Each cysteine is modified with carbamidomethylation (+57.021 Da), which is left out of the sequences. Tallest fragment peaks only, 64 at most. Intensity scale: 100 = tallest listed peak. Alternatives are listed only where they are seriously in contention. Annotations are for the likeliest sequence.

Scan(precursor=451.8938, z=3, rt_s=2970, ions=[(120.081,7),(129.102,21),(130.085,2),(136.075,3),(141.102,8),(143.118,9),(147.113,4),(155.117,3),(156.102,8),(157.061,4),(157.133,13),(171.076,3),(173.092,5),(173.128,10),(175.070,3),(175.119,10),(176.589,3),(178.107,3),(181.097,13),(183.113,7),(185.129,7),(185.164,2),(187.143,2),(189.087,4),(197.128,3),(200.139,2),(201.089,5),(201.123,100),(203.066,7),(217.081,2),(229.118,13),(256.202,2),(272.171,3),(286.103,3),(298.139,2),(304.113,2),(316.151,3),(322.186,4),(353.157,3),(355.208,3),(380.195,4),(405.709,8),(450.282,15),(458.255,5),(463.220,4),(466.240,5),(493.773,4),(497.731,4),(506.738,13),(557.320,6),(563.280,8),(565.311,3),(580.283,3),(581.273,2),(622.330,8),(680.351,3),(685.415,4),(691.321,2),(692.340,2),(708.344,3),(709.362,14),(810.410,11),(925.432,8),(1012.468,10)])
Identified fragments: y1 +K 147.113 | y3 +FR 450.282 | y4 +D 565.311 | y5 +G 622.330 | y6 +S 709.362 | y7 +T 810.410 | y7^2+ 405.709 | y8 +D 925.432 | y8^2+ 463.220 | y9 +S 1012.468 | y9^2+ 506.738 | y10^2+ +I 563.280 | b2 +DI 229.118 | y1-H2O 129.102 | y1-NH3 130.085 | y6-NH3 692.340 | y9-H2O^2+ 497.731 | a2 201.123 | int. TS-H2O 171.076 | int. SD-CO 175.070 | int. TS 189.087 | int. SD 203.066 | int. DT 217.081 | int. SDT-H2O 286.103 | int. ISD-H2O 298.139 | int. SDT 304.113 | int. ISD 316.151 | imm(F) 120.081
Top candidate: DIISDTSGDFRK
How sure: 0.99
Next best: none
Molecular formula: C57H92N16O22
Calculated mass: 1352.6572 Da
Share of listed intensity explained: 61%
Bond coverage: 9 of 11
Observed mass: 1352.660 Da
Order not fixed by the main ion series: D1-I2, F10-R11

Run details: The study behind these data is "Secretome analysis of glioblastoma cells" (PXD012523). The biological source of the sample is Homo sapiens. The study asks which proteins glioblastoma cells secrete under hypoxia in a PERK-dependent way. Conditioned serum-free media from LN308 cells were collected after 72 h under hypoxia or normoxia, with or without the PERK inhibitor GSK2606414, and analysed by label-free shotgun proteomics. Sample details: strain: LN308 glioblastoma cell line; material: conditioned medium (secretome); medium: serum-free DMEM; extract: ethanol-precipitated proteins, tryptic digest. Protease used: trypsin. Mass spectrometer: Q Exactive. Fragmentation method: HCD.